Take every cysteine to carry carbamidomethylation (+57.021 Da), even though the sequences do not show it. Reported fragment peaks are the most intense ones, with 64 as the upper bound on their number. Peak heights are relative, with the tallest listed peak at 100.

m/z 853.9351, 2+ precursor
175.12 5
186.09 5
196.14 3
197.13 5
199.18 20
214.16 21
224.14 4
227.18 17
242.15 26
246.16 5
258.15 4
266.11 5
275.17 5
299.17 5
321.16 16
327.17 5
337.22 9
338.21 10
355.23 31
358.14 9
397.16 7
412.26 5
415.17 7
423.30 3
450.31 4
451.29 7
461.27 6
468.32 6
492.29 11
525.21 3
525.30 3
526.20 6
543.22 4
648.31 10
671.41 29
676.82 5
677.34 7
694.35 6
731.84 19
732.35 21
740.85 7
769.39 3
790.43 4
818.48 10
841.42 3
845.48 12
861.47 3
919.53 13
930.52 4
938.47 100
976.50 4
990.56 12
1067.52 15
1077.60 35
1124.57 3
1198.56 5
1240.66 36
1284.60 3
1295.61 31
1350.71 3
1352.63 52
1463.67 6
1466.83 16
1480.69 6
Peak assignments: 175.12 -> y_1 +R; 246.16 -> y_2 +A; 492.29 -> y_4 +FV; 694.35 -> y_6 +SD; 841.42 -> y_7 +F; 938.47 -> y_8 +P; 1067.52 -> y_9 +E; 1198.56 -> y_10 +M; 1295.61 -> y_11 +P; 648.31 -> y_11²⁺; 1352.63 -> y_12 +G; 676.82 -> y_12²⁺; 1480.69 -> y_13 +Q; 740.85 -> y_13²⁺; 227.18 -> b_2 +IL; 355.23 -> b_3 +Q; 412.26 -> b_4 +G; 769.39 -> b_7 +PME; 1463.67 -> y_13-NH3; 731.84 -> y_13-H2O²⁺; 337.22 -> b_3-H2O; 338.21 -> b_3-NH3; 199.18 -> a_2; 186.09 -> int(QG); 299.17 -> int(LQG); 358.14 -> int(PME); 415.17 -> int(GPME); 732.35 -> y_13-H2O²⁺+i
Assignment: ILQGPMEPFSDFVAR
Match probability: 0.85
Competing matches: IIQGPMEPFSDFVAR [0.15]
Modifications: none
Calculated mass: 1705.8498 Da
Error: +3.4 ppm
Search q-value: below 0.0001
Neutral mass: 1705.856 Da
Likely co-fragmented peptide: QILLYSATFPLSVQK, charge 2, m/z 854.49; its peaks: 242.15 -> b_2; 275.17 -> y_2; 461.27 -> y_4; 468.32 -> b_4; 671.41 -> y_6; 818.48 -> y_7; 919.53 -> y_8; 990.56 -> y_9; 1077.60 -> y_10; 1240.66 -> y_11; 1466.83 -> y_13

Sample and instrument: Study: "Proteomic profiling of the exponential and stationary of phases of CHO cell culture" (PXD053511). Species sampled: Cricetulus griseus. Conditions of this sample: strain: CHO-K1GS (non-antibody producing); material: cell pellet; medium: CD FortiCHO with 4 mM L-glutamine; treatment: cycloheximide before harvest; dose: 100 µg/ml for 5 min; time: 96 h (exponential phase). The peptides result from digestion with trypsin. Acquisition: HCD on Orbitrap Eclipse.